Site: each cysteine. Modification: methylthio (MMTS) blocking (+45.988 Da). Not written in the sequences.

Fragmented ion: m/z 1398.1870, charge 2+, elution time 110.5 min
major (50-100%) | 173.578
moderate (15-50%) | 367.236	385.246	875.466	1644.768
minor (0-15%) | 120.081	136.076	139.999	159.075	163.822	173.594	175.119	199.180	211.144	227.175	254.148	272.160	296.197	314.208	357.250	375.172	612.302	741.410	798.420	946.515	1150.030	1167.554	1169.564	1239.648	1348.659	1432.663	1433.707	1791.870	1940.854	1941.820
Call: LLSAIPLFCFPDGNEWAPLTEYPR (high)
Monoisotopic mass: 2794.3499 Da | Matched intensity: 48% | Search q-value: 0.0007 | Organism: Mus musculus | Precursor neutral mass: 2794.359 Da
Peak labels: 1644.768 is y14, 875.466 is y7, 367.236 is b4-H2O, 385.246 is b4, 272.160 is int(LSA), 227.175 is b2, 1432.663 is y12, 296.197 is b3-H2O, 211.144 is int(IP), 120.081 is Imm-F, 946.515 is y8, 314.208 is b3, 1940.854 is y16, 357.250 is a4, 199.180 is a2, 175.119 is y1, 254.148 is int(LSA-H2O), 159.075 is int(SA), 136.076 is Imm-Y

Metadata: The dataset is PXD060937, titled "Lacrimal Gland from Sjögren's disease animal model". The sample analysed here came from Mus musculus. Sample conditions: material: lacrimal gland; strain: NOR/LtJ (NOD-derived); health: Sjögren's disease model (dry eye); time: 38 weeks of age; extract: urea lysate, S-Trap tryptic digest. Proteolysis: trypsin. Instrument and fragmentation method: Orbitrap Fusion ETD, HCD.